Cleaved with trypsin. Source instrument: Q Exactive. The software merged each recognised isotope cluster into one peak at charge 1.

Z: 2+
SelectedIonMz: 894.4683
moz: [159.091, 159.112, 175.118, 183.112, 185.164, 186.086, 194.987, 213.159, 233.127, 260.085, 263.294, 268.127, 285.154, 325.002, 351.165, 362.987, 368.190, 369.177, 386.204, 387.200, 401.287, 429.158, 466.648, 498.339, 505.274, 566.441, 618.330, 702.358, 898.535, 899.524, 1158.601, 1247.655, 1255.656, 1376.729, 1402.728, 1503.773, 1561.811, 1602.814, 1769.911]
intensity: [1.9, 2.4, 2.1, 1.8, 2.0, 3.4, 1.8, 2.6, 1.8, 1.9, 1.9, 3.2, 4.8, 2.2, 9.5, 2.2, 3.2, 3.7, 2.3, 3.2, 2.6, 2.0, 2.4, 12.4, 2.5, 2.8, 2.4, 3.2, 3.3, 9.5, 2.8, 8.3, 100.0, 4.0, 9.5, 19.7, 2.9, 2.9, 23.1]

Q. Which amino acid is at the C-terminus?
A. Arginine (R)

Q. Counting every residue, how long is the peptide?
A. The peptide is 16 residues long.

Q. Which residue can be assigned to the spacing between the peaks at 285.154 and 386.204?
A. The two peaks differ by 101.050; this matches threonine (T), residue mass 101.048.

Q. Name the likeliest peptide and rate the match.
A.
* QGVTFPSGDIQEQLIR (almost certain, 99%)

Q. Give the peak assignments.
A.
| m/z | ion |
|---|---|
| 175.118 | y1 |
| 186.086 | b2 |
| 260.085 | int SGD |
| 268.127 | b3-NH3 |
| 285.154 | b3 |
| 368.190 | b4-H2O |
| 369.177 | b4-NH3 |
| 386.204 | b4 |
| 401.287 | y3 |
| 899.524 | y7 |
| 1158.601 | y10 |
| 1255.656 | y11 |
| 1402.728 | y12 |
| 1503.773 | y13 |

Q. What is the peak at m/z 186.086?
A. m/z 186.086 represents b2, namely the first 2 residues (QG), charge 1+.

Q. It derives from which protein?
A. Fatty acid synthase (FASN, P49327), residues 259 to 274.

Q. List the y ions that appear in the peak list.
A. y1, y3, y7, y10, y11, y12 and y13.